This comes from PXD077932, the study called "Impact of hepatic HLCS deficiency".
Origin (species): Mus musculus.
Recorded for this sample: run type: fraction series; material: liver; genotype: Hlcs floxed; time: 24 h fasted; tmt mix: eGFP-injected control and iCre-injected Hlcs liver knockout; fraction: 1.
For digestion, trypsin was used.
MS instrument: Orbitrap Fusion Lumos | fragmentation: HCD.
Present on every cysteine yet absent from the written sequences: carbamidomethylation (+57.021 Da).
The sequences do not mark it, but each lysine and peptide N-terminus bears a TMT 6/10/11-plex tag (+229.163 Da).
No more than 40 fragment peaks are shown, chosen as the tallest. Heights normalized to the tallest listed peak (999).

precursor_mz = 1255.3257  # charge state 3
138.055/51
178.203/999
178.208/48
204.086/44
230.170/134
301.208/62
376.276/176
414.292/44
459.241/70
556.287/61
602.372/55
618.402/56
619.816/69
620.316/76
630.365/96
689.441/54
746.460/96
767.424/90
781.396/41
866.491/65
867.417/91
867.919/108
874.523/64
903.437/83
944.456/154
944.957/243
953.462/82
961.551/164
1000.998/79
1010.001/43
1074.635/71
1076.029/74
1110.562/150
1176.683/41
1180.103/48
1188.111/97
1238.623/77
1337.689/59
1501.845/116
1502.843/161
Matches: {"AISEHVEDAGVHSGDATLMLPTQTISQGAIEK": "confident, 99%"}
Chemical formula: C156[13C]8H269N41[15N]2O55S; Precursor mass error: +1.3 ppm; Intensity explained: 63%; Bond coverage: 20 of 31; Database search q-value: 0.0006; Protein match: Carbamoyl-phosphate synthase [ammonia], mitochondrial (Cps1, Q8C196); Protein positions: 1191-1222; Specificity: one end was not made by the enzyme; Stretches of unproven order: S3-E4, E7-D8, A9-G10, H12-S13, G14-D15, A16-T17, M19-L20, P21-T24, I30-E31
Peak assignments:
whole tag: 230.170
b1: 301.208
y1: 376.276
b2: 414.292
a4: 602.372
y3: 618.402
b10++: 619.816
b10++ isotope: 620.316
b4: 630.365
y4: 689.441
y5: 746.460
b5: 767.424
b13++: 781.396
b6: 866.491
b15++: 867.417
b15++ isotope: 867.919
y6: 874.523
b17-H2O++: 944.456
b17-H2O++ isotope: 944.957
b17++: 953.462
y7: 961.551
b18-H2O++: 1000.998
b18++: 1010.001
y8: 1074.635
b8: 1110.562
b10: 1238.623
b11: 1337.689
y12: 1501.845
y12 isotope: 1502.843